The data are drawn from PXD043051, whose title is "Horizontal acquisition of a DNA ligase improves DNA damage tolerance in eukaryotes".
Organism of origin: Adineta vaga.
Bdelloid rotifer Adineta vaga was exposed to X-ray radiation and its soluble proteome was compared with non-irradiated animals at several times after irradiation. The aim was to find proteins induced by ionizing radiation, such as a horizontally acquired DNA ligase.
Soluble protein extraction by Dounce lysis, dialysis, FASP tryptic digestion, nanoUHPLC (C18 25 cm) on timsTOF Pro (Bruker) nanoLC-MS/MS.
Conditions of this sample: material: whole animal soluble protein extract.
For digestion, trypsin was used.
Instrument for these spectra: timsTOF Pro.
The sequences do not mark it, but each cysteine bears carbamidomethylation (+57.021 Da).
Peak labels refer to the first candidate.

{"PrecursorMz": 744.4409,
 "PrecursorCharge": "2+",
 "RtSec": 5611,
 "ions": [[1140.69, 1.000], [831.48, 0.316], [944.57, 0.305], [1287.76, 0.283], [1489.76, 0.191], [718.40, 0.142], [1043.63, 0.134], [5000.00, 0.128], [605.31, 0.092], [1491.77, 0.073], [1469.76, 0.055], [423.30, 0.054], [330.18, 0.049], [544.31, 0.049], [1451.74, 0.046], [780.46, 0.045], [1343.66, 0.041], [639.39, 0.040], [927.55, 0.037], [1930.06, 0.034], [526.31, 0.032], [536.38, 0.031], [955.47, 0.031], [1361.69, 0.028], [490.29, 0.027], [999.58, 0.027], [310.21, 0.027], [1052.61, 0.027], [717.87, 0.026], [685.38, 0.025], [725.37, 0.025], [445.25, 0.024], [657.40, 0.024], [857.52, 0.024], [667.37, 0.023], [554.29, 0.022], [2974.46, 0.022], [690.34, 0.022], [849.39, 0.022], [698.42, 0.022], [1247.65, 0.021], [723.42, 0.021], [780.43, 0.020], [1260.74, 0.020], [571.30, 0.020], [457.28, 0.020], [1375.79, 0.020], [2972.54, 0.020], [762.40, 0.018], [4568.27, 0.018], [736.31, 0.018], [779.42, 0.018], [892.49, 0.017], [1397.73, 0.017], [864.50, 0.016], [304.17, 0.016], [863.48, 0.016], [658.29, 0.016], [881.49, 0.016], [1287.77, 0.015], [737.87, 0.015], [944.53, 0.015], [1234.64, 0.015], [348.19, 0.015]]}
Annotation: 490.29 = y4, 605.31 = y5, 718.40 = y6, 831.48 = y7, 944.57 = y8, 1043.63 = y9, 1140.69 = y10, 1287.76 = y11, 348.19 = b3, 445.25 = b4, 544.31 = b5, 657.40 = b6, 330.18 = b3-18, 526.31 = b5-18, 639.39 = b6-18, 310.21 = internal-PVI, 423.30 = internal-PVIL, 457.28 = internal-FPVI, 536.38 = internal-PVILL
Peptide call: ISFPVILLDETLK
Probability: 0.99
Modifications: none | Elemental formula: C71H118N14O20 | Calculated mass: 1486.8647 Da | Mass error: +1.7 ppm | Explained intensity: 66% | Bonds covered: 8 of 12 | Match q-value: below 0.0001 | Neutral mass: 1486.867 Da | Residues whose order the peaks leave open: I1-S2, E10-K13